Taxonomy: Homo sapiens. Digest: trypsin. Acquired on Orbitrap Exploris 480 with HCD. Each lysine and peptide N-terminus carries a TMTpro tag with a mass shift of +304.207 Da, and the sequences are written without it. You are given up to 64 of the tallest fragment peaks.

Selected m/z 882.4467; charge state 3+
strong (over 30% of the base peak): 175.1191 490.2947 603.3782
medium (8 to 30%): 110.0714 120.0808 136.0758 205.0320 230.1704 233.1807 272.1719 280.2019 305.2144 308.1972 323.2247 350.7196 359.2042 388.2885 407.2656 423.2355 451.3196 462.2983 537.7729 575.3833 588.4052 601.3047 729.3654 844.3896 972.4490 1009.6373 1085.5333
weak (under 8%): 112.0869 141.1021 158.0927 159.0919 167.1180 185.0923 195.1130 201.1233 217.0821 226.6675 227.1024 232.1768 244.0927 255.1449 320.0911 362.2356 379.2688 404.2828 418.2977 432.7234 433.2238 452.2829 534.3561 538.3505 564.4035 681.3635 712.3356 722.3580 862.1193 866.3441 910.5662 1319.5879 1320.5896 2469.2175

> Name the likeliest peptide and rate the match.
GQIPPLVTTDCMIQDQGNASPR
Certainty: confident

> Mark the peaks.
m/z 175.1191: y(1)
m/z 272.1719: y(2)
m/z 359.2042: y(3)
m/z 601.3047: y(6)
m/z 729.3654: y(7)
m/z 844.3896: y(8)
m/z 972.4490: y(9)
m/z 1085.5333: y(10)
m/z 1319.5879: y(12)
m/z 362.2356: b(1)
m/z 490.2947: b(2)
m/z 603.3782: b(3)
m/z 910.5662: b(6)
m/z 1009.6373: b(7)
m/z 158.0927: y(1)-NH3
m/z 255.1449: y(2)-NH3
m/z 712.3356: y(7)-NH3
m/z 462.2983: a(2)
m/z 575.3833: a(3)
m/z 167.1180: int. PP-CO
m/z 185.0923: int. SP
m/z 195.1130: int. PP
m/z 201.1233: int. VT
m/z 217.0821: int. TD
m/z 244.0927: int. QD
m/z 308.1972: int. IPP
m/z 320.0911: int. TDC
m/z 407.2656: int. PPLV
m/z 112.0869: imm. R-NH3
m/z 305.2144: whole tag
m/z 1320.5896: y(12) isotope